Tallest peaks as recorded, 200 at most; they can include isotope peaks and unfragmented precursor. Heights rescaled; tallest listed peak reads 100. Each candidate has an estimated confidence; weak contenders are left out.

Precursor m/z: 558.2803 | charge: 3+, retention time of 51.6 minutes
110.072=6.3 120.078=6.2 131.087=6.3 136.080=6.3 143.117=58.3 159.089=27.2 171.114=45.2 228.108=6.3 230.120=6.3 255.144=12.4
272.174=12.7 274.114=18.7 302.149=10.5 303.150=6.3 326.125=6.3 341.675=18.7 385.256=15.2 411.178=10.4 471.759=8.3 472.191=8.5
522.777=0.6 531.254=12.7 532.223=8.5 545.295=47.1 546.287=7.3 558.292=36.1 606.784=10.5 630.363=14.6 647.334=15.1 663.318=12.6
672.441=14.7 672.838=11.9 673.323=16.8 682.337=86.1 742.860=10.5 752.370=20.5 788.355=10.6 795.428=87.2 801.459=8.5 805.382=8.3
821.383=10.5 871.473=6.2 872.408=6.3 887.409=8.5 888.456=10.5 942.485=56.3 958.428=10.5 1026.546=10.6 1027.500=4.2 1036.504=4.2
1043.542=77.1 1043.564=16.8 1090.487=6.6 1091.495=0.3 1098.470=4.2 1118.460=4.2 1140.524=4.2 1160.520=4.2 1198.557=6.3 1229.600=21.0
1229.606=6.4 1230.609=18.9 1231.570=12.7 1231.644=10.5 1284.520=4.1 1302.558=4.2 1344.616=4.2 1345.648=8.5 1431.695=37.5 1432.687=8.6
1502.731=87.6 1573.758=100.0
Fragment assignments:
m/z 272.17: y2
m/z 385.26: y3
m/z 545.30: y4
m/z 682.34: y5
m/z 341.68: y5^2
m/z 795.43: y6
m/z 942.49: y7
m/z 471.76: y7^2
m/z 1043.54: y8
m/z 1229.61: y9
m/z 672.84: y10^2
m/z 1431.70: y11
m/z 1502.73: y12
m/z 1573.76: y13
m/z 171.11: b2
m/z 255.14: y2-NH3
m/z 742.86: y12-H2O^2
m/z 143.12: a2
m/z 411.18: internal LHC(+57.02)
m/z 110.07: immonium H
m/z 120.08: immonium F
m/z 1432.69: y11 isotope
Candidate sequences:
1. VAASDWTFLHC(+57.02)LPR (prob. 0.99)
Elemental formula: C76H113N21O20S
Mass error: -0.0 ppm
Backbone bonds with an ion: 12 of 13
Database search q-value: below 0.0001
Stretches of unproven order: P13-R14

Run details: The sample was digested using trypsin.